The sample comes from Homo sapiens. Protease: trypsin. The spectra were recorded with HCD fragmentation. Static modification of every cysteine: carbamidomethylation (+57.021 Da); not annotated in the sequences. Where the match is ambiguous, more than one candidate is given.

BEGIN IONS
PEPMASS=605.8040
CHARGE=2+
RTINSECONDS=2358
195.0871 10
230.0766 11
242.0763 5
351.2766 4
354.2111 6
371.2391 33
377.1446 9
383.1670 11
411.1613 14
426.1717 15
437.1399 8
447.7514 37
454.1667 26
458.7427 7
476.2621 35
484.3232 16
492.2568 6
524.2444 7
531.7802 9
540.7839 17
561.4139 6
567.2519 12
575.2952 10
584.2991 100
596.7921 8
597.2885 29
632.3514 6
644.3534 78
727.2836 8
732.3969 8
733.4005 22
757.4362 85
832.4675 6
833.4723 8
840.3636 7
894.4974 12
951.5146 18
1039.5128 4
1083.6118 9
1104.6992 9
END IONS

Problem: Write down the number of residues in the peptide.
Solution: 10 residues.

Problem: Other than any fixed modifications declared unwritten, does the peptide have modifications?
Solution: Yes, it is modified: carbamylation on the N-terminus.

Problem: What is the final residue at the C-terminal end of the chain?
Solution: That is arginine (R).

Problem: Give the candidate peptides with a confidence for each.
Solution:
- (+43.01)-SEGHLCLPVR | 99%

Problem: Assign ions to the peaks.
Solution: 757.4362: y6, 644.3534: y5, 447.7514: y7^2, 476.2621: y8^2, 371.2391: y3, 597.2885: precursor-NH3^2, 454.1667: b4, 951.5146: y8, 540.7839: y9^2, 484.3232: y4, 426.1717: a4, 567.2519: b5, 894.4974: y7, 195.0871: int(GH), 531.7802: y9-H2O^2, 727.2836: b6, 596.7921: precursor-H2O^2, 840.3636: b7, 354.2111: y3-NH3, 242.0763: b2-H2O

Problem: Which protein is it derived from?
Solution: NAD kinase 2, mitochondrial (NADK2, Q4G0N4), residues 188 to 197.

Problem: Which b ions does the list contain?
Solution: b4, b5, b6 and b7.

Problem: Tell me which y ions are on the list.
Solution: y3, y4, y5, y6, y7, y8 and y9.

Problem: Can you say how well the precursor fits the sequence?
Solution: The computed m/z is 605.8035; the error is therefore +0.8 ppm.